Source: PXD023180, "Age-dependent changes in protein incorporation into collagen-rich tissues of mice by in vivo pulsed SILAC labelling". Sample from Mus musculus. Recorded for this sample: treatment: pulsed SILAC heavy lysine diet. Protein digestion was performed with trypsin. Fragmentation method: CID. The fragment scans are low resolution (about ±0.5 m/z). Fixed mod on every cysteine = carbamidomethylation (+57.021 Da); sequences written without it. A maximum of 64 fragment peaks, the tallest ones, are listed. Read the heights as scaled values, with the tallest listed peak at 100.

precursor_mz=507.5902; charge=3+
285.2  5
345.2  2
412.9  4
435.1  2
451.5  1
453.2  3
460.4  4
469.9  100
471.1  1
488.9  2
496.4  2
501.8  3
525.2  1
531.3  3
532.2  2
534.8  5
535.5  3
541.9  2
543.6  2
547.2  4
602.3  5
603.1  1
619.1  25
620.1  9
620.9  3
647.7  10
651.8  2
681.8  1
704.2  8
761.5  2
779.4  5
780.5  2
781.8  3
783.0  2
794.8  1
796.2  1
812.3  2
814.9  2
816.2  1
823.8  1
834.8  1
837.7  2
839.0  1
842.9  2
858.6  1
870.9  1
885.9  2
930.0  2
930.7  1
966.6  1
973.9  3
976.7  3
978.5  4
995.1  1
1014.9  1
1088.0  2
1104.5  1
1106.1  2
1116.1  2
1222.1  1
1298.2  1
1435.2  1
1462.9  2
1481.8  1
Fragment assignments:
y3	345.2
y5	531.3
y6	602.3
y11^2+	534.8
y13^2+	619.1
y13^3+	412.9
y14^2+	647.7
y15^2+	704.2
y15^3+	469.9
b4	285.2
b6	453.2
b11^2+	460.4
precursor-18^3+	501.8
y6 isotope	603.1
Ranking:
* GGP(+15.99)GPAGPRGVAGEP(+15.99)GR | 0.40
Neutral mass: 1519.749 Da